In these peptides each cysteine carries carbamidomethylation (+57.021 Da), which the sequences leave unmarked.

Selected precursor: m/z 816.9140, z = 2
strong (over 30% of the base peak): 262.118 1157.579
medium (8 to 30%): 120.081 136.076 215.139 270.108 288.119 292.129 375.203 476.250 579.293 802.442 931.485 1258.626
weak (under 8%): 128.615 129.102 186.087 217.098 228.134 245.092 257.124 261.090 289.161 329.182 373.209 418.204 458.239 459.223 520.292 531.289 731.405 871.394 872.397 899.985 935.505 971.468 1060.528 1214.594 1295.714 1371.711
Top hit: FNITPEEASIIENR
Probability correct: 99%
Modified residues: none
Molecular formula: C71H113N19O25
Monoisotopic mass: 1631.8155 Da
Explained intensity: 79%
Cleavages seen: 10 of 13
Organism: Segatella baroniae
Observed mass: 1631.813 Da
Order not shown by the fragments: F1-N2, S9-I10, N13-R14
Labelled peaks: 289.16 y2, 418.20 y3, 531.29 y4, 731.41 y6, 802.44 y7, 931.49 y8, 1060.53 y9, 1157.58 y10, 579.29 y10²⁺, 1258.63 y11, 1371.71 y12, 262.12 b2, 375.20 b3, 476.25 b4, 245.09 b2-NH3, 458.24 b4-H2O, 459.22 b4-NH3, 215.14 internal-IT, 228.13 internal-NI, 270.11 internal-EAS-H2O, 288.12 internal-EAS, 329.18 internal-NIT, 120.08 imm F

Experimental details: In terms of species, the sample is from Segatella baroniae B14. Recorded for this sample: strain: B14; material: cells; medium: M2-B. The sample was digested using trypsin. The measurements used Q Exactive HF as the mass spectrometer and HCD for fragmentation.